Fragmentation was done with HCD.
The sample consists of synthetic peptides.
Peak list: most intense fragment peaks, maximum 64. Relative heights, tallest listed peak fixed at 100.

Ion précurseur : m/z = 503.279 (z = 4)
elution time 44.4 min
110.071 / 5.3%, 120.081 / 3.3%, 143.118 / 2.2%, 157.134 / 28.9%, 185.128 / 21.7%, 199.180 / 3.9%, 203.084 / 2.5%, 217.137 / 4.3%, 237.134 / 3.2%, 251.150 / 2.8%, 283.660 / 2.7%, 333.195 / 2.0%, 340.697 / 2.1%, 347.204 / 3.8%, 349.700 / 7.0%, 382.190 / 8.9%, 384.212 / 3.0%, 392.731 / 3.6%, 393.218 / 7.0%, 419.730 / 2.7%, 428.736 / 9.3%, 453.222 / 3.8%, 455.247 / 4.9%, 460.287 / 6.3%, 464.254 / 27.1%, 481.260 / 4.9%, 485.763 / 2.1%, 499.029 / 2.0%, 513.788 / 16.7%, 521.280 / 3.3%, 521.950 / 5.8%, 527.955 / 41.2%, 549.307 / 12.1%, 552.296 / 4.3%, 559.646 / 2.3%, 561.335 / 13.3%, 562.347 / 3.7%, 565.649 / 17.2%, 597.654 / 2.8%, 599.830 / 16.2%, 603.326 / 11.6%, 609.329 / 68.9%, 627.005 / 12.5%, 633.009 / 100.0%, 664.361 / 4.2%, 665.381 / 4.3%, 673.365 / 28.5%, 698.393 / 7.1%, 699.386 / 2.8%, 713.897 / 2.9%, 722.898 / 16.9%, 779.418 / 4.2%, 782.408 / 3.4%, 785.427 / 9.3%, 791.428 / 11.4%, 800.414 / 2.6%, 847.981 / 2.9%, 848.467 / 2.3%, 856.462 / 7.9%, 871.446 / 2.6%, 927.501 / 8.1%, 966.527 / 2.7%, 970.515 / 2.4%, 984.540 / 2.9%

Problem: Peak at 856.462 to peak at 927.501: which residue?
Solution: gap=71.039; residue=alanine (A); residue mass=71.037

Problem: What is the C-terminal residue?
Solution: R, that is, arginine.

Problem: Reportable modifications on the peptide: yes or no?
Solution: No.

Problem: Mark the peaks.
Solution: 347.20 is y3+, 460.29 is y4+, 561.34 is y5+, 698.39 is y6+, 349.70 is y6++, 785.43 is y7+, 393.22 is y7++, 856.46 is y8+, 428.74 is y8++, 927.50 is y9+, 464.25 is y9++, 513.79 is y10++, 549.31 is y11++, 599.83 is y12++, 673.37 is y13++, 722.90 is y14++, 791.43 is y15++, 527.96 is y15+++, 565.65 is y16+++, 609.33 is y17+++, 633.01 is y18+++, 185.13 is b2+, 283.66 is b5++, 665.38 is b6+, 333.20 is b6++, 984.54 is b9+, 340.70 is y6-H2O++, 384.21 is y7-H2O++, 419.73 is y8-H2O++, 455.25 is y9-H2O++, 664.36 is y13-H2O++, 713.90 is y14-H2O++, 966.53 is b9-H2O+, 157.13 is a2+, 203.08 is internal AM, 237.13 is internal HV, 251.15 is internal IH, 382.19 is internal MIH, 481.26 is internal MIHV, 110.07 is imm. H, 120.08 is imm. F

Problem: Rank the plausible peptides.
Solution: LAMIHVFTAVAASHTLTAR
ID confidence: confident, 99%

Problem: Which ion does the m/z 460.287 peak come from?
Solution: The m/z 460.287 peak is y4+, meaning the last 4 residues (LTAR), charge 1+.

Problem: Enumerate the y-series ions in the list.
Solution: y3, y4, y5, y6, y7, y8, y9, y10, y11, y12, y13, y14, y15, y16, y17 and y18.

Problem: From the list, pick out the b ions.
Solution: b2, b5, b6 and b9.